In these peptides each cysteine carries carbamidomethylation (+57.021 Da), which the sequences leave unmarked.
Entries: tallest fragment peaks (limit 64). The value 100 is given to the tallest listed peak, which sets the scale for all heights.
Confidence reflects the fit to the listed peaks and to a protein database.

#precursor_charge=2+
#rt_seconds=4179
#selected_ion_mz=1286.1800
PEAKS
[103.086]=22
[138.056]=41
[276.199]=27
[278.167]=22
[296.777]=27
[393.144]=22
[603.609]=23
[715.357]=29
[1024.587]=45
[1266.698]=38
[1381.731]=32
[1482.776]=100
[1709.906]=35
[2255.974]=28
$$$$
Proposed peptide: GGYDVEIKNITDELGVLGVAGPQAR
P(correct): 90%
Formula: C112H183N31O38 | Mass error: +4.4 ppm | Share of listed intensity explained: 55% | Backbone bonds with an ion: 6 of 24 | Protein: Dimethylglycine dehydrogenase, mitochondrial (DMGDH, Q9UI17) | Location: 614-638 | Taxon: Homo sapiens | Neutral mass: 2570.345 Da
Peak labels: y11 = 1024.587 | y13 = 1266.698 | y14 = 1381.731 | y15 = 1482.776 | y17 = 1709.906 | b4 = 393.144

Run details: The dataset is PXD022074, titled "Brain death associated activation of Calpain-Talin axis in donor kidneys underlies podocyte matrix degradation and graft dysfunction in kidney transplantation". This one is from Homo sapiens. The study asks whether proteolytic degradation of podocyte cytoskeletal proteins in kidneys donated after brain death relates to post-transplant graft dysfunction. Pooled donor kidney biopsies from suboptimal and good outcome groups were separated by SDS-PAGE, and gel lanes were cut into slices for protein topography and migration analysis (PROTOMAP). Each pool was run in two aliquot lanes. Sample conditions: run type: fraction series; material: kidney cortex biopsy, pooled; fraction: gel slice 08. Digestion enzyme: trypsin. Instrument: Q Exactive HF.